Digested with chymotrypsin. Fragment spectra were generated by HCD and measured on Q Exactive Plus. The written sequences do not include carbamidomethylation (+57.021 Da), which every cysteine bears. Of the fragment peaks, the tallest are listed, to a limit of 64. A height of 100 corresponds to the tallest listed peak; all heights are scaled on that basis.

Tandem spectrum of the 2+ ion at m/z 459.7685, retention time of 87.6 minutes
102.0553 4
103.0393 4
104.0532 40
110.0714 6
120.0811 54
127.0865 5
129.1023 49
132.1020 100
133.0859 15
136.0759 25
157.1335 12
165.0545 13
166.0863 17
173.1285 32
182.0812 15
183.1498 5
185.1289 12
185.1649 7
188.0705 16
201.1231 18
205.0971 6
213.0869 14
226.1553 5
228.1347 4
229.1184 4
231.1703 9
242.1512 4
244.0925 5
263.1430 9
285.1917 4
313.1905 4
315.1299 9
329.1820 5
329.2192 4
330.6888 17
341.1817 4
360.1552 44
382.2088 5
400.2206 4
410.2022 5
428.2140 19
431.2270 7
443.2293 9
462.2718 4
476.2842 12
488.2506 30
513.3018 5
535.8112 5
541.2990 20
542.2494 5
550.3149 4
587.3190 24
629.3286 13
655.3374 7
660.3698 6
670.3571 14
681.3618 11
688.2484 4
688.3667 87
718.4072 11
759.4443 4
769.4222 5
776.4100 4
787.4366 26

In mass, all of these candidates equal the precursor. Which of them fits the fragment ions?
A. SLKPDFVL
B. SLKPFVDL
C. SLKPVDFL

Candidate A.

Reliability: 99%
Ions assigned: 120.0811 (immonium F) | 132.1020 (y1) | 173.1285 (a2) | 201.1231 (b2) | 213.0869 (int(PD)) | 226.1553 (int(KP)) | 231.1703 (y2) | 329.2192 (b3) | 341.1817 (int(KPD)) | 360.1552 (int(PDF)) | 488.2506 (int(KPDF)) | 513.3018 (a5) | 541.2990 (b5) | 660.3698 (a6) | 670.3571 (b6-H2O) | 688.3667 (b6) | 718.4072 (y6) | 759.4443 (a7) | 769.4222 (b7-H2O) | 787.4366 (b7)